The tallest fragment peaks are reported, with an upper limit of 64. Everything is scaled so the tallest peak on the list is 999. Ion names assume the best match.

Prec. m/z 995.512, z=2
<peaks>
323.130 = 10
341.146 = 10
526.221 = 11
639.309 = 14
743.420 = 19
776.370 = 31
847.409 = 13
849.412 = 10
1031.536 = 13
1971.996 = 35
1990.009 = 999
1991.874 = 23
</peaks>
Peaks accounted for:
743.420  y7
341.146  b3
526.221  b5
639.309  b6
776.370  b7
847.409  b8
323.130  b3-18
1990.009  parent
Putative IDs:
#1 (pyro)-QTQGQLHALSAELNAAQAR, probability 90%
Elemental formula: C83H136N28O29
Calculated mass: 1989.0028 Da
Matched intensity: 93%
Cleavages seen: 6 of 18
Protein: Methyltransferase (CCNA_01056, A0A0H3C6D5)
Position in protein: 77-95
Species: Caulobacter vibrioides
Observed mass: 1989.009 Da

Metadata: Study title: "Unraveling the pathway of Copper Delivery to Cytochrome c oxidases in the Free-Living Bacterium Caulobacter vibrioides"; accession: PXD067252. Organism: Caulobacter vibrioides NA1000. Proteins were subjected to digestion with trypsin. Acquired on timsTOF Pro.